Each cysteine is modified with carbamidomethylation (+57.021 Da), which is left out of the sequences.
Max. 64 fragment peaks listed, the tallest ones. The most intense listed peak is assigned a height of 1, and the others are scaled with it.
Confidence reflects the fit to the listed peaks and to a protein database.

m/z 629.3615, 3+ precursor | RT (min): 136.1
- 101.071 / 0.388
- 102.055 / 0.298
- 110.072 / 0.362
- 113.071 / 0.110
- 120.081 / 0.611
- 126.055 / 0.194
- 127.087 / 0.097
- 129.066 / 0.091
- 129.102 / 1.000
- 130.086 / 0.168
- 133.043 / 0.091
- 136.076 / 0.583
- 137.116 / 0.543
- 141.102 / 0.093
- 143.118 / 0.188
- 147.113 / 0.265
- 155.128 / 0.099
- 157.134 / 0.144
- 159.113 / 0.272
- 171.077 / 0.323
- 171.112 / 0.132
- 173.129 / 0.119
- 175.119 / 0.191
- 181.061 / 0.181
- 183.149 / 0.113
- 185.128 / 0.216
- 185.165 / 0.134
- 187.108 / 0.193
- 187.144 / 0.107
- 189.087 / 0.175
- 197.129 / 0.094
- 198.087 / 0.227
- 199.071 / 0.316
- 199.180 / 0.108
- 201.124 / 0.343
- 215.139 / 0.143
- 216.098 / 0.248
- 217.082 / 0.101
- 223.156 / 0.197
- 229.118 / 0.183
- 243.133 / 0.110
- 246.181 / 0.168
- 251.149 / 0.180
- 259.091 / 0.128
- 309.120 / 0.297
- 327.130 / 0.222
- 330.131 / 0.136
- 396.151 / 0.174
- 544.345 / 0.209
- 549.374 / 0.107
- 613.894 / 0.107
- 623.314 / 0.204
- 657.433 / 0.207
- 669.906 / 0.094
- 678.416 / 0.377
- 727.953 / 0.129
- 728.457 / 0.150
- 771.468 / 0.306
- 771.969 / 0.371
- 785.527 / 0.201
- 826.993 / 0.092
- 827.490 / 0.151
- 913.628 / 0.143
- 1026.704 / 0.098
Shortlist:
1) ESQSVEEALKKLGIQVK 99%
Calculated mass: 1885.0520 Da; Cleavages seen: 13 of 16; Measured neutral mass: 1885.063 Da; Order not shown by the fragments: E1-S2, G13-Q15
Peak identities: y1-H2O at 129.102; immonium Q at 101.071; y12²⁺ at 678.416; y14²⁺+i at 771.969; b2-H2O at 199.071; y14²⁺ at 771.468; a1 at 102.055; y1 at 147.113; b3-H2O at 327.130; y5 at 544.345; y6 at 657.433; y7 at 785.527; a2 at 189.087; y2 at 246.181; y1-NH3 at 130.086; y13²⁺+i at 728.457; y8 at 913.628; EEA internal at 330.131; y13²⁺ at 727.953; y10²⁺ at 549.374; y11²⁺ at 613.894; b2 at 217.082; y9 at 1026.704; y12-NH3²⁺ at 669.906

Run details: Sample organism: Homo sapiens. Sample conditions: material: breast tumour tissue (FFPE) spiked with super-SILAC mix. Peptides were produced with trypsin as the protease. The method of fragmentation was HCD.